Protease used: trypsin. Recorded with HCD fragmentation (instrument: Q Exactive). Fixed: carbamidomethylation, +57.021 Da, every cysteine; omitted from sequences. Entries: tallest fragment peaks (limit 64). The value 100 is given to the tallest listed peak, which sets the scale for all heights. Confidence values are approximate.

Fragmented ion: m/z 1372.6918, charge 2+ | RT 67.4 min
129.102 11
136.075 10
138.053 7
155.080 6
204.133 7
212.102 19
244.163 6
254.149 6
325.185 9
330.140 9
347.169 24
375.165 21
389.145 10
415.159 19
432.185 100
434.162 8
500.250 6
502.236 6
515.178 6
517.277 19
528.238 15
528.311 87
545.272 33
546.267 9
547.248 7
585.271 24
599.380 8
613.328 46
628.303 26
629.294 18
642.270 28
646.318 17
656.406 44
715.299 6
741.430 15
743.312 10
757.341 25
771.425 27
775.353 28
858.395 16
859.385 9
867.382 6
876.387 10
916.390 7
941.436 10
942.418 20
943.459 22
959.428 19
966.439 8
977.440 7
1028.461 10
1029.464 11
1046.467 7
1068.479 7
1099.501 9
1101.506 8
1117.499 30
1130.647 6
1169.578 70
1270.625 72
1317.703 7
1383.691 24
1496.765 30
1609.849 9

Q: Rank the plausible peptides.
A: (+26.02)-QGYGLTETTSAILITPEGDDKPGAVGK
Conf.: very likely

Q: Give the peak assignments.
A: 432.185 b4, 528.311 y6, 1270.625 y13, 1169.578 y12, 656.406 y7, 545.272 b5, 1117.499 b11-H2O, 1496.765 y15, 775.353 b7, 642.270 PEGDDK internal, 771.425 y8, 628.303 b6-H2O, 757.341 b7-H2O, 1383.691 y14, 347.169 a3, 375.165 b3, 517.277 a5, 212.102 b2, 959.428 b9-H2O, 415.159 b4-NH3, 629.294 b6-NH3, 646.318 b6, 858.395 b8-H2O, 528.238 b5-NH3, 129.102 y1-H2O, 136.075 immonium Y, 325.185 PGAV internal, 859.385 b8-NH3, 1609.849 y16, 204.133 y2, 977.440 b9, 1046.467 b10-H2O, 155.080 b1

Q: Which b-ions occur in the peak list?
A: b1, b2, b3, b4, b5, b6, b7 and b9.

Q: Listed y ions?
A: y2, y6, y7, y8, y12, y13, y14, y15 and y16.

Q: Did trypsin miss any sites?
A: No missed cleavages.